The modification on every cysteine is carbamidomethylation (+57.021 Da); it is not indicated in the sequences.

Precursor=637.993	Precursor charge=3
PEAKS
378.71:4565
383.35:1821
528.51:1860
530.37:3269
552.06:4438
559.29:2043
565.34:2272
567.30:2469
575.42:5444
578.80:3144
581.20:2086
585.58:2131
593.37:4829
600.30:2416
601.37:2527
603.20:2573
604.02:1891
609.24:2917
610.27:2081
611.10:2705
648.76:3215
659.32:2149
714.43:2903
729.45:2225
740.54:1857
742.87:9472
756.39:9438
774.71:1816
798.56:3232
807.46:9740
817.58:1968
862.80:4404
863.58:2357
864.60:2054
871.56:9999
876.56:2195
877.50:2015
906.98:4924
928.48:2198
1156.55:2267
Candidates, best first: {"VAQEGLEEKGDPEELLR": "99%"}
Mods: none; Elemental formula: C81H134N22O31; Calculated monoisotopic mass: 1910.9585 Da; Share of listed intensity explained: 51%; Bonds covered: 9 of 16; Protein: Nesprin-1 (Syne1, Q6ZWR6); Location: 945-961; Organism: Mus musculus; Neutral mass: 1910.957 Da
Peak labels: 378.71 -> y6^2+; 383.35 -> y3-18; 530.37 -> y4; 578.80 -> b11^2+; 593.37 -> y10^2+; 659.32 -> y5; 714.43 -> y12^2+; 742.87 -> y13^2+; 756.39 -> y6 or b14^2+; 807.46 -> y14^2+; 871.56 -> y7 or y15^2+; 906.98 -> y16^2+; 928.48 -> y8; 1156.55 -> b11

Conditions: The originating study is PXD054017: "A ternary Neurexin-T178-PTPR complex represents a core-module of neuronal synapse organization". Species in the dataset: Mus musculus and Rattus norvegicus. Recorded for this sample: material: brain membrane fraction; treatment: affinity purification with anti-NRX1A; method: Orbitrap Elite, CID top10. Proteins were proteolysed with trypsin. The fragment scans are low resolution (about ±0.5 m/z).